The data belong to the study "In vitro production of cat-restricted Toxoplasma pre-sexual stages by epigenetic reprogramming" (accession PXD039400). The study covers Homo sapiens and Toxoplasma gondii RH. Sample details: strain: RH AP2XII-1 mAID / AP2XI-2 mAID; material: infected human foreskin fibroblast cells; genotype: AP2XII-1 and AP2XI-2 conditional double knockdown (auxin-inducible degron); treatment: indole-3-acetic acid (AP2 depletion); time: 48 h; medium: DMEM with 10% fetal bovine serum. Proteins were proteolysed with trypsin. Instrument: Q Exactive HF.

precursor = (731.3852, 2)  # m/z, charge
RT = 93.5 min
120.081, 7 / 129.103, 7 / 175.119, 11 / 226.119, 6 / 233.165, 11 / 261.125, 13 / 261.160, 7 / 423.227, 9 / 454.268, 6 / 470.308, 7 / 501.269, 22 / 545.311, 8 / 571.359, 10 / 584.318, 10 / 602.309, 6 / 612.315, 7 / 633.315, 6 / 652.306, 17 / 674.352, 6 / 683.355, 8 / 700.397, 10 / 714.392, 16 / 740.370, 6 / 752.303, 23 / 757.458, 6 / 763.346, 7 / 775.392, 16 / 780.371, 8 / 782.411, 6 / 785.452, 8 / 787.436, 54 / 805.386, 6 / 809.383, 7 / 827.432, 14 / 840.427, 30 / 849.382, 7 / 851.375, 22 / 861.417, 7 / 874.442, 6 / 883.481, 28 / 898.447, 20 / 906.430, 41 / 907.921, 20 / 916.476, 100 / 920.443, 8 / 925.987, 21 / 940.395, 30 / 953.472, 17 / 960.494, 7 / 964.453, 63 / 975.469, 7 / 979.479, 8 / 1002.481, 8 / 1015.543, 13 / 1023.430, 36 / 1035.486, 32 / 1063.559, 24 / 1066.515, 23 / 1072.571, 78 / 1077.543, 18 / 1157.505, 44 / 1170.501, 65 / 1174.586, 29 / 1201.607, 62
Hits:
1. LFEGVESETPVVR	0.99
Precursor error: +3.2 ppm
Share of listed intensity explained: 30%
Backbone bonds with an ion: 9 of 12
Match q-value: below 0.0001
Source protein: aminodeoxychorismate synthase (BN1205_046420, B9QFS2)
Location: 151-163
Species: Toxoplasma gondii
Neutral mass: 1460.756 Da
Stretches of unproven order: L1-F2, P10-V12
Peak annotations: 120.08 (F immonium) | 175.12 (y1) | 233.17 (a2) | 261.16 (b2) | 470.31 (y4) | 571.36 (y5) | 700.40 (y6) | 787.44 (y7) | 916.48 (y8) | 1015.54 (y9) | 1072.57 (y10) | 1201.61 (y11)